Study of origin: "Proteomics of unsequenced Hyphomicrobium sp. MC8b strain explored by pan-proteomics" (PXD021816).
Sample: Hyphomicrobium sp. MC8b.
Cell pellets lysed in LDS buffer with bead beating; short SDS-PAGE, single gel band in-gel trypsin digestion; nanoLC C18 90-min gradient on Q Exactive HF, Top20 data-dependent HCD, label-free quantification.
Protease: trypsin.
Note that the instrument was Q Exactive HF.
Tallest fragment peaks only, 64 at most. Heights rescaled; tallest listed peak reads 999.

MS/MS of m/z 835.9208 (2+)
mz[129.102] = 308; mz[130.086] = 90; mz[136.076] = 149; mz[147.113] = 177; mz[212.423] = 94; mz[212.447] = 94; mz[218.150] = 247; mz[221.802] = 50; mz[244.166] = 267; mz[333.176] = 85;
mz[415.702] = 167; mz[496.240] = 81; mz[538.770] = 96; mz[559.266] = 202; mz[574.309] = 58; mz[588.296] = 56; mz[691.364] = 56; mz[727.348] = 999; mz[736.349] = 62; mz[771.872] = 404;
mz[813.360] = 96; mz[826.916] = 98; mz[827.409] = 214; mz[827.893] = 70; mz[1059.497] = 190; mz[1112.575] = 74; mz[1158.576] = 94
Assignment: MVRGDRDFVVYDAK, probability 99%
Mods: none
Elemental formula: C73H115N21O22S
Monoisotopic mass: 1669.8246 Da
Matched intensity: 74%
Backbone bonds with an ion: 7 of 13
Ions assigned:
727.35  b12²⁺
129.10  y1-H2O
218.15  y2
827.41  precursor-NH3²⁺
559.27  b5
1059.50  b9-NH3
147.11  y1
415.70  b7²⁺
136.08  imm Y
826.92  precursor-H2O²⁺
538.77  b9²⁺
813.36  b7-NH3
1158.58  b10-NH3
130.09  y1-NH3
333.18  y3
496.24  y4
1112.58  y9